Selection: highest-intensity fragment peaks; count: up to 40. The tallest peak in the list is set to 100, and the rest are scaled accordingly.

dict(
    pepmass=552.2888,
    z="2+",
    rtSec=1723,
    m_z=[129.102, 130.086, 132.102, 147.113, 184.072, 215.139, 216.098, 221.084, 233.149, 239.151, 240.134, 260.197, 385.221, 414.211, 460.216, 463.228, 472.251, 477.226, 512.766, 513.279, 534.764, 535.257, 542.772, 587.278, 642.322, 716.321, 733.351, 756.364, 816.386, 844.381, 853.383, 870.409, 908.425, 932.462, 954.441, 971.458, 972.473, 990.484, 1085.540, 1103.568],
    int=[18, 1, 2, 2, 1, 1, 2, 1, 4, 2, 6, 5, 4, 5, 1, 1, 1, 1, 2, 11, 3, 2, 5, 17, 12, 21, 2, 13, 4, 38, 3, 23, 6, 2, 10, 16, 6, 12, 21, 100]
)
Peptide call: RLDSDEQKI
Certainty: 99%
Runners-up: nothing close
Mods: none
Chemical formula: C45H78N14O18
Calculated monoisotopic mass: 1102.5619 Da
Error: +1.1 ppm
Explained intensity: 51%
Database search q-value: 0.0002
Observed mass: 1102.563 Da
What each peak is: 132.102 (y1), 260.197 (y2), 385.221 (b3), 472.251 (b4), 587.278 (b5), 716.321 (b6), 816.386 (a7), 844.381 (b7), 972.473 (b8), 1103.568 (prec)

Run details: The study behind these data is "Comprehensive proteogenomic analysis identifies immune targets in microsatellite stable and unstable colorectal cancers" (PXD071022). The sample analysed here came from Homo sapiens. Conditions of this sample: material: primary tumor tissue (colon); clinical group: gastrointestinal stromal tumor; extract: HLA class I peptides (W6/32 immunoprecipitation). The experiment did not involve protease digestion of the sample. Source instrument: Orbitrap Ascend.